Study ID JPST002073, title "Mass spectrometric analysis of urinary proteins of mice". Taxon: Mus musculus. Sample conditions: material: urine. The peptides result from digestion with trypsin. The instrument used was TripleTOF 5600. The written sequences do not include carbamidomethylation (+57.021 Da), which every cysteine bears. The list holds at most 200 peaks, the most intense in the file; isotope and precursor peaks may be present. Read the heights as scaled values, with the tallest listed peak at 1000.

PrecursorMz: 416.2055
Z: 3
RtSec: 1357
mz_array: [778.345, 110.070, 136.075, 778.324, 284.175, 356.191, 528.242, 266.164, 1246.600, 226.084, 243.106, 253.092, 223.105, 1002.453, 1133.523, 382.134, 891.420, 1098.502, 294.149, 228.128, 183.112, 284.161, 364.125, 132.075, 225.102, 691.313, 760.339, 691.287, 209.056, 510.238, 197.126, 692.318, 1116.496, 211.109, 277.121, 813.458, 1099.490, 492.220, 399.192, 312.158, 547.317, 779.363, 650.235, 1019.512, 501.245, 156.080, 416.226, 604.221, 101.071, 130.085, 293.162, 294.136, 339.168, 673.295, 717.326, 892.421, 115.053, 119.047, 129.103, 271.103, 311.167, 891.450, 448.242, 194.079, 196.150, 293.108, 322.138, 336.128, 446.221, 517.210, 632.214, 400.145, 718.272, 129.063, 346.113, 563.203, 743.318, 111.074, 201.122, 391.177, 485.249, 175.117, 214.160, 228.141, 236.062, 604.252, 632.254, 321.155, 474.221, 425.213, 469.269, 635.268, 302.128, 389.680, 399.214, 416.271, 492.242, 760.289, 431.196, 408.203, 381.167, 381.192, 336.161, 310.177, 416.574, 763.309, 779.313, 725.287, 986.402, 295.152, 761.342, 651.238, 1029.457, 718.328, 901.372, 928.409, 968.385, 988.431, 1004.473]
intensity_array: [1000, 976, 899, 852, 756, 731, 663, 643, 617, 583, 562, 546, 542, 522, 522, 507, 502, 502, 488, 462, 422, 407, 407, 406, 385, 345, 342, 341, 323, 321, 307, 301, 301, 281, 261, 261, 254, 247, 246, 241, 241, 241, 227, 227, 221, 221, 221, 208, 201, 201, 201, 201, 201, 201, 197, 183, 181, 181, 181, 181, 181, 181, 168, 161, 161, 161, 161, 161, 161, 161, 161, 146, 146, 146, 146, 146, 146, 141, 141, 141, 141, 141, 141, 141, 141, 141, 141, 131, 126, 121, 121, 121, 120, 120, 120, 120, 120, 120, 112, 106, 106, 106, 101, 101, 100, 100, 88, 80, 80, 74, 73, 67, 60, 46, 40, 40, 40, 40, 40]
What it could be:
1. LNQISYEDHK, almost certain
Mods: none | Formula: C54H83N15O19 | Calculated mass: 1245.5990 Da | Mass error: -3.4 ppm | Bond coverage: 8 of 9 | Observed mass: 1245.595 Da
Peaks accounted for:
101.071 immonium Q
110.070 immonium H
111.074 immonium H 13C
129.103 y_1-H2O
130.085 y_1-NH3
136.075 immonium Y
211.109 b_2-NH3
266.164 y_2-H2O
284.175 y_2
339.168 b_3-NH3
356.191 b_3
364.125 internal EDH-H2O
381.192 y_3-H2O
382.134 internal EDH
399.192 y_3
446.221 y_7++
469.269 b_4
492.242 internal QISY
501.245 y_8-H2O++
510.238 y_8++
528.242 y_4
673.295 y_5-H2O
691.313 y_5
692.318 y_5 13C
760.339 y_6-H2O
761.342 y_6-H2O 13C
778.345 y_6
891.420 y_7
892.421 y_7 13C
1002.453 y_8-NH3
1116.496 y_9-NH3
1133.523 y_9
1246.600 precursor